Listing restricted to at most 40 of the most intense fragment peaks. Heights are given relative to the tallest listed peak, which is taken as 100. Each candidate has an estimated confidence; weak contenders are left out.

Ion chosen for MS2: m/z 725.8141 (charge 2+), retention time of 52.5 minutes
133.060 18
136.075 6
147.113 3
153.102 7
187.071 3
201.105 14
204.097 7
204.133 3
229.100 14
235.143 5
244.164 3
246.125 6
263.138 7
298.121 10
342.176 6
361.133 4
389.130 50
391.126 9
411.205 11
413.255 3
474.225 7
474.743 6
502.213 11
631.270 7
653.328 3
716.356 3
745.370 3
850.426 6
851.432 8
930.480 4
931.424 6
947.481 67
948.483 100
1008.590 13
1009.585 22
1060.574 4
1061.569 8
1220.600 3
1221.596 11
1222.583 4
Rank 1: VYINYYDMNAAN
Estimated probability: 0.85
Other possibilities: n/a
Chemical formula: C65H91N15O21S; Theoretical neutral mass: 1449.6235 Da; Precursor error: -6.8 ppm; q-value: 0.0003; Organism: Homo sapiens; Cleavage: one end was not made by the enzyme; Residues whose order the peaks leave open: V1-Y2, I3-Y5, Y6-D7, M8-A10
Labelled peaks:
133.060: y1
204.097: y2
263.138: b2
136.075: Imm-Y
931.424: b7
235.143: a2
653.328: b5
187.071: y2-NH3

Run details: The origin of the sample is Homo sapiens. Sample conditions: material: colon biopsy tissue; clinical group: severe ulcerative colitis; treatment: none (no infliximab history). Proteins were digested with trypsin. The peptide ions were fragmented by HCD; the mass spectrometer was Orbitrap Exploris 480.